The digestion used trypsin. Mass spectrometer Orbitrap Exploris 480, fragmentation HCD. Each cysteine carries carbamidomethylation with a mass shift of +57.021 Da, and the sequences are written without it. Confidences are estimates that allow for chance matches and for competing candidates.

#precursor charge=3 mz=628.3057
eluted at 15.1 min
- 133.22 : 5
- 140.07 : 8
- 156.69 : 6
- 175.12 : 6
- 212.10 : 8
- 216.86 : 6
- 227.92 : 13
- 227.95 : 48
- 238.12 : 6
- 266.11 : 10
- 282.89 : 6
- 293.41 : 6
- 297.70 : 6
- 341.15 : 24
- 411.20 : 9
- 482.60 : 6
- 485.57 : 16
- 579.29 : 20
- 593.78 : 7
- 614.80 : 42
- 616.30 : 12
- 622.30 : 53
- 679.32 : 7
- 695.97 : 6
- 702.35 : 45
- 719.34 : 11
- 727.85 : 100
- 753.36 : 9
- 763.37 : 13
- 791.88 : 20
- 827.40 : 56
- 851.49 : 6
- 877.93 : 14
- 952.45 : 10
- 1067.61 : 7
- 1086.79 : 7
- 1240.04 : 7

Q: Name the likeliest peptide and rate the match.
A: QTAGAPEAPSRDPQNTSR (99%)

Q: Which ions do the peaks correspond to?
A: 175.12 = y1; 702.35 = y6; 579.29 = y10²⁺; 614.80 = y11²⁺; 679.32 = y12²⁺; 727.85 = y13²⁺; 763.37 = y14²⁺; 791.88 = y15²⁺; 827.40 = y16²⁺; 877.93 = y17²⁺; 719.34 = y13-NH3²⁺; 212.10 = b2-H2O; 341.15 = b4-NH3; 411.20 = b5-H2O; 622.30 = p-H2O³⁺

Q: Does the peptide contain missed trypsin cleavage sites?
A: After R11; 1 in total.

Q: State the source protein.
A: Phostensin (Ppp1r18, A0AAX6PAH7, Heterocephalus glaber), residues 275 to 292; the same sequence is also encoded elsewhere (other genes: 1).

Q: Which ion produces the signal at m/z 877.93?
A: At m/z 877.93: y17²⁺, corresponding to the last 17 residues (TAGAPEAPSRDPQNTSR), charge 2+.

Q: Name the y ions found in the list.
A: y1, y6, y10, y11, y12, y13, y14, y15, y16 and y17.